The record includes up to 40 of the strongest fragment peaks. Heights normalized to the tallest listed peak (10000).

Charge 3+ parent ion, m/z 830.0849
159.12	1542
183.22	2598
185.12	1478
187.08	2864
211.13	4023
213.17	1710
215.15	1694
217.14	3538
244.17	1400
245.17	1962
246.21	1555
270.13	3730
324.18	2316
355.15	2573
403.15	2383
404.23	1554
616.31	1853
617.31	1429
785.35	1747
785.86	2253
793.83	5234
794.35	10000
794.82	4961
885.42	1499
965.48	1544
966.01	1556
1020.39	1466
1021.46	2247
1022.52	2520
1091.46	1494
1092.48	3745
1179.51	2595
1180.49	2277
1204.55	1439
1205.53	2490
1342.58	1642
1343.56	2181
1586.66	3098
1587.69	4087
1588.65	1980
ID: GEFSVVIGLPFYNQEQFEKEK [fairly confident, 90%]
Modified residues: none | Monoisotopic mass: 2487.2322 Da | Error: +0.3 ppm | Share of listed intensity explained: 31% | Backbone bonds with an ion: 5 of 20 | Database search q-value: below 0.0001 | Species: Trichodesmium erythraeum | Neutral mass: 2487.233 Da
Labelled peaks: 1179.51 y9; 1342.58 y10; 1586.66 y12; 794.35 y12(2+); 187.08 b2; 211.13 b4(2+); 403.15 b4-H2O; 159.12 a2; 785.35 y12-NH3(2+) or y12-H2O(2+); 1180.49 y9+i

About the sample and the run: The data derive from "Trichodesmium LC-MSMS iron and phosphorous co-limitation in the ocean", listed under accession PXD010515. The sample was obtained from Trichodesmium erythraeum IMS101. Experimental condition: strain: IMS101. The protease here was trypsin. The mass spectrometer was Orbitrap Fusion. Low-resolution MS/MS; allow 0.5 m/z on fragment masses.